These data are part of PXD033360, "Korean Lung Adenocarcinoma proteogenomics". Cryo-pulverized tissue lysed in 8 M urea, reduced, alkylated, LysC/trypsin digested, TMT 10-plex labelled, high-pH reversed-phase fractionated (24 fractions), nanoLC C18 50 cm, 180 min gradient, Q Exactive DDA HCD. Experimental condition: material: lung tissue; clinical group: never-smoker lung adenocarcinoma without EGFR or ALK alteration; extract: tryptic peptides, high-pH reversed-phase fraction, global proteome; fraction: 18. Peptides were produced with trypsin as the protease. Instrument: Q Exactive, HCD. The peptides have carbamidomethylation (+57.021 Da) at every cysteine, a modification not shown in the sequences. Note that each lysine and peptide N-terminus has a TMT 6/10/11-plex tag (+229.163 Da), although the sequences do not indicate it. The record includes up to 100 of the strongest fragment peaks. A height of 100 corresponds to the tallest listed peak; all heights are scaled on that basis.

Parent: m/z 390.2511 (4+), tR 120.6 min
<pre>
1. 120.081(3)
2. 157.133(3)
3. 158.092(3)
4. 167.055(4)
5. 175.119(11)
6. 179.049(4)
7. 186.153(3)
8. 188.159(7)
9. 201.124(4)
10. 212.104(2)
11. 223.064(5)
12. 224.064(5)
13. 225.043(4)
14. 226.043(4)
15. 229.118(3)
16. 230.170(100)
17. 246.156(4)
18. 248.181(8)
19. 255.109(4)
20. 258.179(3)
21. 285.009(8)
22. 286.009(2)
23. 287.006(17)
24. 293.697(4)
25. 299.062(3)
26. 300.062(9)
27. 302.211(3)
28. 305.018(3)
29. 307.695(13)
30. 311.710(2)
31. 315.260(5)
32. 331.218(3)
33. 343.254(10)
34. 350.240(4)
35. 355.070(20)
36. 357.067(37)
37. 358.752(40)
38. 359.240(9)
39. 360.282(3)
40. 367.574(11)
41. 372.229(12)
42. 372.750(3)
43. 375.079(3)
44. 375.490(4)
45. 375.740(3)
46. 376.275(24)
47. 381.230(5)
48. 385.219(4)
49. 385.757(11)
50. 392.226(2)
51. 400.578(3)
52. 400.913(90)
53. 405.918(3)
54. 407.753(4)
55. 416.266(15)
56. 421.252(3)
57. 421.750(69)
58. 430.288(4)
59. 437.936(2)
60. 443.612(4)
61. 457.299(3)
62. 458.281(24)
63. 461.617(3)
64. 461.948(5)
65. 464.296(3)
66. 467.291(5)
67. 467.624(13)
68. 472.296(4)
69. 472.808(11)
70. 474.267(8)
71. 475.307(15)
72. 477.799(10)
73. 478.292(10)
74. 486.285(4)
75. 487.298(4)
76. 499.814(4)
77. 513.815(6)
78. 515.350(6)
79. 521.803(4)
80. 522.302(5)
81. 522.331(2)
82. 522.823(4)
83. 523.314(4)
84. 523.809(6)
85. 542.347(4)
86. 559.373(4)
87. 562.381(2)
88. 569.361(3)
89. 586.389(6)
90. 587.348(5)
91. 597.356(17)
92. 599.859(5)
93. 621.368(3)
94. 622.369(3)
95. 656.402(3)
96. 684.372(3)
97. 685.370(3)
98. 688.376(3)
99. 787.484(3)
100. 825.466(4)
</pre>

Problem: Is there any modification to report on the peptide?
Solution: Negative.

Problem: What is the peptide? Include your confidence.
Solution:
  LDRLDLARK (near certain)

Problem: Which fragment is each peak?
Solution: 376.28 [y1 +K] | 302.21 [y3²⁺ +AR] | 358.75 [y4²⁺ +L] | 416.27 [y5²⁺ +D] | 472.81 [y6²⁺ +L] | 367.57 [y7³⁺ +R] | 405.92 [y8³⁺ +D] | 343.25 [b1 +L] | 458.28 [b2 +D] | 307.70 [b3²⁺ +R] | 421.75 [b5²⁺ +LD] | 478.29 [b6²⁺ +L] | 513.82 [b7²⁺ +A] | 515.35 [y2-NH3] | 258.18 [y2-NH3²⁺] | 293.70 [y3-NH3²⁺] | 350.24 [y4-NH3²⁺] | 407.75 [y5-NH3²⁺] | 464.30 [y6-NH3²⁺] | 542.35 [y7-NH3²⁺] | 599.86 [y8-NH3²⁺] | 597.36 [b3-NH3] | 825.47 [b5-NH3] | 315.26 [a1] | 430.29 [a2] | 586.39 [a3] | 385.22 [int. DRL] | 230.17 [tag ion]

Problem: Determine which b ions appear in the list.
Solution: b1, b2, b3, b5, b6 and b7.